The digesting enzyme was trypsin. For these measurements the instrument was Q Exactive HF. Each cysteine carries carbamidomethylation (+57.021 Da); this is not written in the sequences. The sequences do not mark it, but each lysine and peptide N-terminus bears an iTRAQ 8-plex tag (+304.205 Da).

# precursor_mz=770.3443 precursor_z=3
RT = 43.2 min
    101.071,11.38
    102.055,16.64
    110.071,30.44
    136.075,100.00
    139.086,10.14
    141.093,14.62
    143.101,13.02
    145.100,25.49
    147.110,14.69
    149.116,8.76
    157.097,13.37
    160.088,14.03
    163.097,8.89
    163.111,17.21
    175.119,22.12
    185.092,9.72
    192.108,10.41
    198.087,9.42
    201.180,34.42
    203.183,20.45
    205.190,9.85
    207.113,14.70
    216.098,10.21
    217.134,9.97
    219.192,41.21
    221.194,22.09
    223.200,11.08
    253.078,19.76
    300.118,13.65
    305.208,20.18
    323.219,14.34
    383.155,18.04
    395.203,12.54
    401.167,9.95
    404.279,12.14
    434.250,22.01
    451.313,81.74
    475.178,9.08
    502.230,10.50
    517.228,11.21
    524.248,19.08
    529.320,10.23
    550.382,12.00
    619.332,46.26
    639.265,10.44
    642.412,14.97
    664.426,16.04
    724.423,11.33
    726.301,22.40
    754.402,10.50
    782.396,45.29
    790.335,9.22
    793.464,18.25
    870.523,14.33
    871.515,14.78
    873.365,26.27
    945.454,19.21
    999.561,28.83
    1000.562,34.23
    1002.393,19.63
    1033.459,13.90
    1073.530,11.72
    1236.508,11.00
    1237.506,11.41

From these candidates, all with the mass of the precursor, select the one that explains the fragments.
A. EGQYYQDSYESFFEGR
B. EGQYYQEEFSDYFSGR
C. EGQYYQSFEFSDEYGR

Choice C, EGQYYQSFEFSDEYGR. Tally of matched b and y ions: 7 for A, 8 for B and 12 for C.

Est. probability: 0.99
Marked peaks:
101.071  imm Q
102.055  imm E
136.075  imm Y
175.119  y(1)
395.203  y(3)
434.250  b(1)
524.248  y(4)
619.332  b(3)
639.265  y(5)
726.301  y(6)
754.402  a(4)
782.396  b(4)
873.365  y(7)
945.454  b(5)
1002.393  y(8)
1073.530  b(6)
1236.508  y(10)
1237.506  y(10) isotope